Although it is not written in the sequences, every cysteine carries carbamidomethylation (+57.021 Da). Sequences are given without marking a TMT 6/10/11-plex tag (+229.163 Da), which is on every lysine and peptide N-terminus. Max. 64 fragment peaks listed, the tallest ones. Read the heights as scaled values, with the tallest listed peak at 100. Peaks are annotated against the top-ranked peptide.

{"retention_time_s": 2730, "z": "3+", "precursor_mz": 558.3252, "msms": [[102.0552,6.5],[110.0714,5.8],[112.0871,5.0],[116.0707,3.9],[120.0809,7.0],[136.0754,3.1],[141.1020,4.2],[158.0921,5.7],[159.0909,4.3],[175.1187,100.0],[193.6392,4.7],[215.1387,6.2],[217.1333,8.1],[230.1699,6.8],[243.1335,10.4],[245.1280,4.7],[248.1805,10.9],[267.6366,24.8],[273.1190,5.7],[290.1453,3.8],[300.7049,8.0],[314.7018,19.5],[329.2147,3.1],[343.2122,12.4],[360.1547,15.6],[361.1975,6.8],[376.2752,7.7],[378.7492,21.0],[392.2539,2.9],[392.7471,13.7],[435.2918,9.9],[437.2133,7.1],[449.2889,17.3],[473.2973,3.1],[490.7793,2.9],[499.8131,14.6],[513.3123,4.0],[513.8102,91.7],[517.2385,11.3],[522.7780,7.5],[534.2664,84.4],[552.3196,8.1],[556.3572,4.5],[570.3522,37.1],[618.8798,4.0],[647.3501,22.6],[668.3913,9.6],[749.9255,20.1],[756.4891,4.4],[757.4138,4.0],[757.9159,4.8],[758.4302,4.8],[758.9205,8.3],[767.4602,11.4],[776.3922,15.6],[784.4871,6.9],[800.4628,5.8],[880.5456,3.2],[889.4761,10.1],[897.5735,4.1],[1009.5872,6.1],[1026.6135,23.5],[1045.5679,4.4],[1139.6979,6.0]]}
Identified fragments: {"175.1187": "y1", "290.1453": "y2", "437.2133": "y3", "534.2664": "y4", "267.6366": "y4 2+", "647.3501": "y5", "776.3922": "y6", "889.4761": "y7", "1045.5679": "y9", "193.6392": "b1 2+", "314.7018": "b3 2+", "343.2122": "b4 2+", "784.4871": "b5", "392.7471": "b5 2+", "897.5735": "b6", "449.2889": "b6 2+", "1026.6135": "b7", "513.8102": "b7 2+", "1139.6979": "b8", "570.3522": "b8 2+", "618.8798": "b9 2+", "749.9255": "b11 2+", "158.0921": "y1-NH3", "273.1190": "y2-NH3", "517.2385": "y4-NH3", "668.3913": "b4-NH3", "767.4602": "b5-NH3", "880.5456": "b6-NH3", "1009.5872": "b7-NH3", "756.4891": "a5", "552.3196": "precursor-H2O 3+", "215.1387": "internal LE-CO", "217.1333": "internal PF-CO", "243.1335": "internal LE", "245.1280": "internal PF", "360.1547": "internal PFD", "102.0552": "immonium E", "112.0871": "immonium R-NH3", "120.0809": "immonium F", "230.1699": "tag ion"}
Best match: RLEGVLEIPFDR
Estimated probability: 99%
Molecular formula: C73[13C]4H126N19[15N]O21
Theoretical neutral mass: 1671.9511 Da
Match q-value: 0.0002
Observed mass: 1671.954 Da
Order not fixed by the main ion series: L2-E3

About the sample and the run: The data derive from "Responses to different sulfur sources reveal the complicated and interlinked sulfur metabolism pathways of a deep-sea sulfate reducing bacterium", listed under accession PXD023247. The sample was sourced from Oceanidesulfovibrio marinus. Experimental condition: run type: fraction series; strain: CS1; material: cells. The proteins had been digested by trypsin. The peptide ions were fragmented by HCD; the mass spectrometer was Q Exactive Plus.